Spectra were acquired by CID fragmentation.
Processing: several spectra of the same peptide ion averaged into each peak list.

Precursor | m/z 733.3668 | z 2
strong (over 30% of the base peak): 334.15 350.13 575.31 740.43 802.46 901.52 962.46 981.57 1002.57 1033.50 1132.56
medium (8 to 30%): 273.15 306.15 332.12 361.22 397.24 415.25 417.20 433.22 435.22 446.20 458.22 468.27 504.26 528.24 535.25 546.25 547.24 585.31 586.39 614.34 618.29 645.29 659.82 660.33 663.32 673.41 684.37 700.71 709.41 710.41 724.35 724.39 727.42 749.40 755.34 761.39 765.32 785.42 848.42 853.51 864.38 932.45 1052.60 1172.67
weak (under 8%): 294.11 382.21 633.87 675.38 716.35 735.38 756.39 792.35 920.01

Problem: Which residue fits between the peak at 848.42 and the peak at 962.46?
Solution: The two peaks differ by 114.04; this matches asparagine (N), residue mass 114.04.

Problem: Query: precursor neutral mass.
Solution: Neutral mass: 1464.719 Da; formula: (m/z − 1.00728) × 2.

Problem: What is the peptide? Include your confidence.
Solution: FWVANSWSPFPK
Estimated confidence: 99%

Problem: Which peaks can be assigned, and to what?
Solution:
306.15	a2
334.15	b2
433.22	b3
504.26	b4
575.31	y5
618.29	b5
659.82	y11++
660.33	y11++ isotope
724.35	precursor-H2O++
761.39	y6
848.42	y7
962.46	y8
1033.50	y9
1132.56	y10

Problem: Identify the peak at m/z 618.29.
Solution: The ion b5 gives the peak at m/z 618.29; it corresponds to the first 5 residues (FWVAN), charge 1+.

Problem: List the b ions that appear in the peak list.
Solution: b2, b3, b4 and b5.